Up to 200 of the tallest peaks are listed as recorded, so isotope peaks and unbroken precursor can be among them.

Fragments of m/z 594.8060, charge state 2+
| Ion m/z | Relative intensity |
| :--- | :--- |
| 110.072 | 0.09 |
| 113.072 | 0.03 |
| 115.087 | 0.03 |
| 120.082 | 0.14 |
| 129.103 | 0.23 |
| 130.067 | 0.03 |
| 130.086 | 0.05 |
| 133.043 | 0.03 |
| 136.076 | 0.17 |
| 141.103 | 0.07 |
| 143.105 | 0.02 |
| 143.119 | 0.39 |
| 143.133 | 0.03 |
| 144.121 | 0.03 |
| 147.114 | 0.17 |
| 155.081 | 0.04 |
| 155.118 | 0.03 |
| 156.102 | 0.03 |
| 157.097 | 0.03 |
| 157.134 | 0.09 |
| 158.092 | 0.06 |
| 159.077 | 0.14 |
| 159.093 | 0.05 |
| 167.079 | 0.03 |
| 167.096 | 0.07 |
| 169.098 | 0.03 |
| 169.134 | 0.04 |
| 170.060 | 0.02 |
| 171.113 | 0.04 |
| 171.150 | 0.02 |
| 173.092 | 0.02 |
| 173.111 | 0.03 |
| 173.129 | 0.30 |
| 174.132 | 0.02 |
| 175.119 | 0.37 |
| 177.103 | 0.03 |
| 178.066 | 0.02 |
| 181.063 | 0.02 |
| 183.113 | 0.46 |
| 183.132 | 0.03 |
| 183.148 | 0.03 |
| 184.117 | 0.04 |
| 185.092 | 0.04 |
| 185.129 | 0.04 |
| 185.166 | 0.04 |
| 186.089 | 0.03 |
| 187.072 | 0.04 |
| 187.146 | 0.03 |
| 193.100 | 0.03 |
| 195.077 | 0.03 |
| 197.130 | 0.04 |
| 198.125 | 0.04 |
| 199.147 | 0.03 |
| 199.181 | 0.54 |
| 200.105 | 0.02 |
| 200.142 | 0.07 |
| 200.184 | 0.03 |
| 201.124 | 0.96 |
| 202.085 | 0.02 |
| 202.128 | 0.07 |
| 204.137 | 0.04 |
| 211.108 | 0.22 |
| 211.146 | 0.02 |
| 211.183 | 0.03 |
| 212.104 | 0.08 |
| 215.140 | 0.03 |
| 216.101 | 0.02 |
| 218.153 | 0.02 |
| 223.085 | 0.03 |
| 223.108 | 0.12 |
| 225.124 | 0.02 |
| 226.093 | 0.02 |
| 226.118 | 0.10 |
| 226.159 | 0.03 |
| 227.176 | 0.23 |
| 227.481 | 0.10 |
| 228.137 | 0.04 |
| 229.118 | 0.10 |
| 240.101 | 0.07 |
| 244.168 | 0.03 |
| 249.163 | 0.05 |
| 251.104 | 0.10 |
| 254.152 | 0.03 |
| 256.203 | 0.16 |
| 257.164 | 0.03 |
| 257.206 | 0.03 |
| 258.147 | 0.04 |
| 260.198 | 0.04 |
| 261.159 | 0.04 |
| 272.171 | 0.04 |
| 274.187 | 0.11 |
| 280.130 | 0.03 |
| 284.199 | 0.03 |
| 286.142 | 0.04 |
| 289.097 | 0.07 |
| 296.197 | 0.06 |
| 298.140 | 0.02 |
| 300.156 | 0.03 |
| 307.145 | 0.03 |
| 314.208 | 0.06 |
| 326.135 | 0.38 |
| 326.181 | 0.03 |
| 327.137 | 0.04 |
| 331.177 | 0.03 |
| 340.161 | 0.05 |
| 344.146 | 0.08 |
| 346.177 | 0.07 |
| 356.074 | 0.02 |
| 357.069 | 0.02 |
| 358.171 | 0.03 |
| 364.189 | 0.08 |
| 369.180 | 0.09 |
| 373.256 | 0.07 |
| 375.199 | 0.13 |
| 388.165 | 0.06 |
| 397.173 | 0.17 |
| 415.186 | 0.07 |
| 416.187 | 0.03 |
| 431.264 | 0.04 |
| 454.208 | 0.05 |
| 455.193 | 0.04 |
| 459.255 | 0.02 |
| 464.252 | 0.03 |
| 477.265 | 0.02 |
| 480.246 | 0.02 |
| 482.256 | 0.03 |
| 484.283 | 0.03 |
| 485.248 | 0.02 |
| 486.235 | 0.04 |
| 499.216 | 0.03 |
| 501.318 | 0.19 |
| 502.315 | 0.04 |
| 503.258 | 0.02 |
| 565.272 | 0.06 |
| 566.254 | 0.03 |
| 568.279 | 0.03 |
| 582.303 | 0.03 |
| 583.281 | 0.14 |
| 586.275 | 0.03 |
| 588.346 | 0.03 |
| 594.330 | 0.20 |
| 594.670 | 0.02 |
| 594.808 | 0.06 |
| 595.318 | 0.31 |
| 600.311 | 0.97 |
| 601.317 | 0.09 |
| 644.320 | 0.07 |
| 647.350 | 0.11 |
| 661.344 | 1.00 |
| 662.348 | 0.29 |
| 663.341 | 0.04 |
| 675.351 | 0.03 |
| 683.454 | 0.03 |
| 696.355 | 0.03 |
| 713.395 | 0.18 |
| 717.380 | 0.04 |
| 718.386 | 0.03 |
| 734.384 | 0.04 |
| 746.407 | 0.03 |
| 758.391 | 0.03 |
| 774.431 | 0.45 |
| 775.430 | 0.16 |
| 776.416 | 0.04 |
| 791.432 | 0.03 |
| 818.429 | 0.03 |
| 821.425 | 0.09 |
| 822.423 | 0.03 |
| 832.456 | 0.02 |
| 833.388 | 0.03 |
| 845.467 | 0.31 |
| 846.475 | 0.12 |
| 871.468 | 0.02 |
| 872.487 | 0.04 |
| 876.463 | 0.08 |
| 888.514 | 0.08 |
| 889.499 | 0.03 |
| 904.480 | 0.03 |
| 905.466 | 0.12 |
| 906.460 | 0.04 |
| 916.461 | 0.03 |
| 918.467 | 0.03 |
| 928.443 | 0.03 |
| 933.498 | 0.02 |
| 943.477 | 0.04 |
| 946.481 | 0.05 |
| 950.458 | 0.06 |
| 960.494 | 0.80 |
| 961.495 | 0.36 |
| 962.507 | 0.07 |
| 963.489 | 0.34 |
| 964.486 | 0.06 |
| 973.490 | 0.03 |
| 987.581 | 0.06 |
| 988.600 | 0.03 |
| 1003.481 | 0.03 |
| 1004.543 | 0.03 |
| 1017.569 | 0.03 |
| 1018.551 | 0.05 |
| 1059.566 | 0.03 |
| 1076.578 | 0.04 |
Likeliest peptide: EVDAIC[Carbamidomethyl]QVVR
Match confidence: very high
Also possible: none found
Elemental formula: C49H85N15O17S
Calculated mass: 1187.5969 Da
Explained intensity: 38%
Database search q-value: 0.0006
Neutral mass: 1187.597 Da
Annotation: 133.043 = immonium C(cam) | 158.092 = y1-NH3 | 175.119 = y1 | 201.124 = a2 | 202.128 = a2 isotope | 211.108 = b2-H2O | 229.118 = b2 | 257.164 = y2-NH3 | 274.187 = y2 | 286.142 = internal VDA | 300.156 = internal DAI | 326.135 = b3-H2O | 327.137 = b3-H2O isotope | 331.177 = y5++ | 344.146 = b3 | 373.256 = y3 | 388.165 = internal C[Carbamidomethyl]QV | 397.173 = b4-H2O | 415.186 = b4 | 416.187 = b4 isotope | 484.283 = y4-NH3 | 501.318 = y4 | 594.808 = prec++ | 644.320 = y5-NH3 | 661.344 = y5 | 662.348 = y5 isotope | 774.431 = y6 | 775.430 = y6 isotope | 845.467 = y7 | 846.475 = y7 isotope | 943.477 = y8-NH3 | 960.494 = y8 | 961.495 = y8 isotope | 962.507 = y8 2nd isotope | 1059.566 = y9
Likely co-fragmented peptide: LLSYLPQNNK/2 at m/z 595.33, with 147.114 = y1 | 227.176 = b2 | 314.208 = b3 | 375.199 = y3 | 503.258 = y4 | 600.311 = y5 | 713.395 = y6 | 876.463 = y7 | 963.489 = y8 | 1076.578 = y9

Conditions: Proteolytic enzyme: trypsin. Recorded with HCD fragmentation (instrument: Q Exactive HF).